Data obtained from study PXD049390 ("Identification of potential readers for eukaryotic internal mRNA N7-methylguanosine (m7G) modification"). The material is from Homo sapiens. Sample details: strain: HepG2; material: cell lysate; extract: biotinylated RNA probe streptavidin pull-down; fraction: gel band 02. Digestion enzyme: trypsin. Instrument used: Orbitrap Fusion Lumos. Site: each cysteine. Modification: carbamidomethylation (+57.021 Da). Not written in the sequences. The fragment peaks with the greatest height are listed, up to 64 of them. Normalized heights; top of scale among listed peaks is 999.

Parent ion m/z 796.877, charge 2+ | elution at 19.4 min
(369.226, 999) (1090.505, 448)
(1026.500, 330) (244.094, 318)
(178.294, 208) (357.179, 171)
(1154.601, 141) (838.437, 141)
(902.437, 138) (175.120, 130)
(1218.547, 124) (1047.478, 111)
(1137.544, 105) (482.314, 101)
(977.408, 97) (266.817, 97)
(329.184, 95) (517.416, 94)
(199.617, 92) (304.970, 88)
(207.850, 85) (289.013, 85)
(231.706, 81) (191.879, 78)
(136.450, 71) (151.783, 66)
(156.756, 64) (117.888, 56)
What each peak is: y3 at 369.226, y10 at 1090.505, y10-CH4SO at 1026.500, b3-H2O at 244.094, b4-H2O at 357.179, y8 at 902.437, y1 at 175.120, y11 at 1218.547, y4 at 482.314, int. SLQ at 329.184
Assignment: SSSLQGMDM(+15.99)ASLPPR 85%
Formula: C64H109N19O24S2
Calculated monoisotopic mass: 1591.7334 Da
Bonds covered: 6 of 14
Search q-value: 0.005
Precursor neutral mass: 1591.739 Da